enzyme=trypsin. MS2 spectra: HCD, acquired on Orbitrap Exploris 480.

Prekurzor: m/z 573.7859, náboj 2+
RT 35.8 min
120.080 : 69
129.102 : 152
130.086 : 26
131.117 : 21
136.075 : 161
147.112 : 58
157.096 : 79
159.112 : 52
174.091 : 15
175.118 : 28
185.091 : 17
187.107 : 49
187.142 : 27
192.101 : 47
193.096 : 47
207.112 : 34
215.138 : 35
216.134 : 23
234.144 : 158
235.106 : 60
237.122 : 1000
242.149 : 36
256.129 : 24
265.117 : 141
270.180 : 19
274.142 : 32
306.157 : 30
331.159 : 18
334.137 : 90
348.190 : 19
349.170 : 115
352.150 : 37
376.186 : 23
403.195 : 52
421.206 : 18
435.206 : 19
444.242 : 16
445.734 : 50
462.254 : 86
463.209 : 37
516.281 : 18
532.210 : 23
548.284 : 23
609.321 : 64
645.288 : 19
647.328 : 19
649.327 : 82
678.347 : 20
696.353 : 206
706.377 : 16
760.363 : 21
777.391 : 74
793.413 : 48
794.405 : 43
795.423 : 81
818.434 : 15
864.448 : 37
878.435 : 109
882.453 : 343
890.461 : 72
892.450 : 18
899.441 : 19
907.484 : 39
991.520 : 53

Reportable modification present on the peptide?
None.

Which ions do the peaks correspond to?
147.112: y1 +K
234.144: y2 +S
349.170: y3 +D
462.254: y4 +L
609.321: y5 +F
696.353: y6 +S
795.423: y7 +V
882.453: y8 +S
265.117: b2 +TY
352.150: b3 +S
129.102: y1-18
130.086: y1-17
216.134: y2-18
331.159: y3-18
444.242: y4-18
678.347: y6-18
864.448: y8-18
334.137: b3-18
237.122: a2
159.112: internal SV-28
187.107: internal SV
207.112: internal SF-28
235.106: internal SF
348.190: internal SFL
376.186: internal FLD
421.206: internal SVSF
120.080: immonium F
136.075: immonium Y

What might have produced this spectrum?
TYSVSFLDSK - very strong, 99%

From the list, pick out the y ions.
y1, y2, y3, y4, y5, y6, y7 and y8.

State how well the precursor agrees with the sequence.
Theoretical m/z = 573.7875, thus error = -2.8 ppm.

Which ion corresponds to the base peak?
Ion a2 is the peak at m/z 237.122: the first 2 residues (TY), charge 1+, minus CO.

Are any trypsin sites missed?
Zero missed sites.